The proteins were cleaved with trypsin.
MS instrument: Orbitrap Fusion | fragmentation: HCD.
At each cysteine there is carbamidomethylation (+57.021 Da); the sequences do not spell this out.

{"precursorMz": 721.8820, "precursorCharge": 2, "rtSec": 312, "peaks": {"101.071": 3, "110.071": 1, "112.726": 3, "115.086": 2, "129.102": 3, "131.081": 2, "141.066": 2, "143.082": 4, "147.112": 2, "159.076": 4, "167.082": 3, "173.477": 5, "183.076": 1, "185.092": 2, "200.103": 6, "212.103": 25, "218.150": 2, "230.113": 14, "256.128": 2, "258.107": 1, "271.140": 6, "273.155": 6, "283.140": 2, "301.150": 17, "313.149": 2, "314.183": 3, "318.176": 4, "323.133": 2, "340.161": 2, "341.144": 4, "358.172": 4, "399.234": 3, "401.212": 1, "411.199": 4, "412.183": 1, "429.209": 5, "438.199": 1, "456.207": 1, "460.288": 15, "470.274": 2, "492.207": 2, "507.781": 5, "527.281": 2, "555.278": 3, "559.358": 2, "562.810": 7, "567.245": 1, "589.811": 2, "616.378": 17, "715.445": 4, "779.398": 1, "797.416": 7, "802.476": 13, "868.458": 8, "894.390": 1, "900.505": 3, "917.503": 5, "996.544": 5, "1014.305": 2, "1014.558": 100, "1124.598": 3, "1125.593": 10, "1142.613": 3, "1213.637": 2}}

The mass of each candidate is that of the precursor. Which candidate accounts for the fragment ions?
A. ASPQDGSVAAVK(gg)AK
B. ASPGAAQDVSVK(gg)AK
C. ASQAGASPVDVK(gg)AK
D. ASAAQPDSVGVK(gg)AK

Best fit: D

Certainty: confident, 99%
Ion assignments: 101.071 [immonium Q] | 115.086 [internal AA-CO] | 129.102 [y1-H2O] | 131.081 [a2] | 141.066 [b2-H2O] | 143.082 [internal AA] | 147.112 [y1] | 159.076 [b2] | 200.103 [internal AQ] | 212.103 [b3-H2O] | 218.150 [y2] | 230.113 [b3] | 271.140 [internal AAQ] | 273.155 [a4] | 283.140 [b4-H2O] | 301.150 [b4] | 314.183 [internal K(gg)A] | 341.144 [internal QPD] | 358.172 [internal SAAQ] | 399.234 [internal GVK(gg)] | 401.212 [a5] | 411.199 [b5-H2O] | 412.183 [b5-NH3] | 429.209 [b5] | 456.207 [internal PDSVG] | 460.288 [y3] | 470.274 [internal GVK(gg)A] | 507.781 [y9++] | 555.278 [internal PDSVGV] | 559.358 [y4] | 562.810 [y10-H2O++] | 616.378 [y5] | 715.445 [y6] | 802.476 [y7] | 917.503 [y8] | 996.544 [y9-H2O] | 1014.558 [y9] | 1124.598 [y10-H2O] | 1125.593 [y10-NH3] | 1142.613 [y10]